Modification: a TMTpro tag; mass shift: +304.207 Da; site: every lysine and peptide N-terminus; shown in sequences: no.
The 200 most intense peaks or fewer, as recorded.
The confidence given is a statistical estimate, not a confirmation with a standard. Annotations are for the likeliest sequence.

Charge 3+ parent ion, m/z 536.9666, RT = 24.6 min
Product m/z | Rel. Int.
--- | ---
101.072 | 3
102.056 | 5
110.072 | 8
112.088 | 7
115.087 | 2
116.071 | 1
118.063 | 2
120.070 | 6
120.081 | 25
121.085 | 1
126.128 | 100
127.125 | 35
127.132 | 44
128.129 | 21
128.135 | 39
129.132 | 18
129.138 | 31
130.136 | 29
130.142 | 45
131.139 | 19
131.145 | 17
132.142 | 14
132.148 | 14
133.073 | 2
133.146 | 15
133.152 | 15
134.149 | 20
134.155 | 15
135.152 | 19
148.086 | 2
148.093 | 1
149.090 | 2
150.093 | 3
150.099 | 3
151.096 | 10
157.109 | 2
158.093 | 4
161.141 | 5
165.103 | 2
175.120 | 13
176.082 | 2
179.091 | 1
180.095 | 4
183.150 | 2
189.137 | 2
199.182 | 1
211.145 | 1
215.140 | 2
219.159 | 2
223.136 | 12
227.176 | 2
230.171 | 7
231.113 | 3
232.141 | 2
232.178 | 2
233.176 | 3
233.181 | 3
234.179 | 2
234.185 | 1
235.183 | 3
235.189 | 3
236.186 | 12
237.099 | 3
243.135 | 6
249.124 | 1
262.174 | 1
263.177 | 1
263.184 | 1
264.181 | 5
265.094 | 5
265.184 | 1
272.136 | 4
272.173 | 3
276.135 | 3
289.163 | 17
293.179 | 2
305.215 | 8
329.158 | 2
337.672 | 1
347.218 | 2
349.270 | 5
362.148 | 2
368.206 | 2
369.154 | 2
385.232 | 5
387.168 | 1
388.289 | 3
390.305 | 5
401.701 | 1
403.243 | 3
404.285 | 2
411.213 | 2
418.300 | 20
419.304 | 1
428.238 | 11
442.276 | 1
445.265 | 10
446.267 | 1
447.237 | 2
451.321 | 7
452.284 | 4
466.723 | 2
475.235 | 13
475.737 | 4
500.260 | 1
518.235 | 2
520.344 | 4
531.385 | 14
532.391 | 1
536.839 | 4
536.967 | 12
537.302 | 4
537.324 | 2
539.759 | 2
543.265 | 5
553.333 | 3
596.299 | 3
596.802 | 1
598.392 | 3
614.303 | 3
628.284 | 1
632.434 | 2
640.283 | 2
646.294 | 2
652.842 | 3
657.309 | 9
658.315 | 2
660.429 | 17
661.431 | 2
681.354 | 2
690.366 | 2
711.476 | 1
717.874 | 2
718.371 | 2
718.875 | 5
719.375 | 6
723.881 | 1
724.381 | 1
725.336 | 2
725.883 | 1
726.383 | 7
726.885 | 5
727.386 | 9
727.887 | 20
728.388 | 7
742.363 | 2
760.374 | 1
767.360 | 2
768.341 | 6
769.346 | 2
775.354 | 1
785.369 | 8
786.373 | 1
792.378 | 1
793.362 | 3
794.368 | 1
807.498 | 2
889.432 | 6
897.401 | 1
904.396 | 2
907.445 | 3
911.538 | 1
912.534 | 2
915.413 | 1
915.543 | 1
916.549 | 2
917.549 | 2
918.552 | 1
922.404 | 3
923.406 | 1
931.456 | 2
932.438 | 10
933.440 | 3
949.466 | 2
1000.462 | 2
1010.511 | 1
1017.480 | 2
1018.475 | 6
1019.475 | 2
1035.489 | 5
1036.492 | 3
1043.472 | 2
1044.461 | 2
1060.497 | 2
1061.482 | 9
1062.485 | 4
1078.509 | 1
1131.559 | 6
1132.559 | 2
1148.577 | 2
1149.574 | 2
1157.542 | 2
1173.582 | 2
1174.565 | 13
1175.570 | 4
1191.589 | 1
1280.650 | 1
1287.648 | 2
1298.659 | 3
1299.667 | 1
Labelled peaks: 175.12 y1 +R; 232.14 y2 +G; 289.16 y3 +G; 445.27 y4 +R; 223.14 y4^2+; 337.67 y6^2+ +ND; 401.70 y7^2+ +Q; 949.47 y8 +F; 475.24 y8^2+; 1078.51 y9 +E; 539.76 y9^2+; 1191.59 y10 +L; 596.30 y10^2+; 418.30 b1 +L; 531.39 b2 +L; 660.43 b3 +E; 807.50 b4 +F; 157.11 y1-18; 158.09 y1-17; 272.14 y3-17; 428.24 y4-17; 543.27 y5-17; 657.31 y6-17; 329.16 y6-17^2+; 785.37 y7-17; 931.46 y8-18; 932.44 y8-17; 466.72 y8-17^2+; 1060.50 y9-18; 1061.48 y9-17; 1173.58 y10-18; 1174.57 y10-17; 390.31 a1; 632.43 a3; 536.97 prec^3+; 215.14 internal LE-28; 243.14 internal LE; 276.14 internal FQ; 101.07 imm(Q); 102.06 imm(E); 112.09 imm(R-17); 120.08 imm(F); 305.22 intact tag; 126.13 reporter; 127.13 reporter; 127.13 reporter; 128.13 reporter; 128.14 reporter; 129.13 reporter; 129.14 reporter; 130.14 reporter; 130.14 reporter; 131.14 reporter; 131.15 reporter; 132.14 reporter; 132.15 reporter; 133.15 reporter; 133.15 reporter; 134.15 reporter; 134.16 reporter; 135.15 reporter; 121.09 imm(F) 13C; 419.30 b1 13C; 446.27 y4 13C; 475.74 y8^2+ 13C; 532.39 b2 13C; 537.30 prec^3+ 13C; 596.80 y10^2+ 13C; 658.32 y6-17 13C; 661.43 b3 13C; 786.37 y7-17 13C; 933.44 y8-17 13C; 1062.49 y9-17 13C; 1175.57 y10-17 13C
Proposed peptide: LLEFQNDRGGR
Confidence: secure, 99%
Modifications: only the fixed ones; Calculated mass: 1607.8704 Da; Explained intensity: 70%; Bond coverage: 9 of 10; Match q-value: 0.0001; Observed mass: 1607.878 Da; Order not fixed by the main ion series: N6-D7

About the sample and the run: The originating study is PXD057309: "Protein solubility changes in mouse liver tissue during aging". Taxonomy: Mus musculus. Experimental condition: run type: fraction series; material: liver; fraction: 48. Digestion was done with trypsin. The peptide ions were fragmented by HCD; the mass spectrometer was Orbitrap Exploris 480.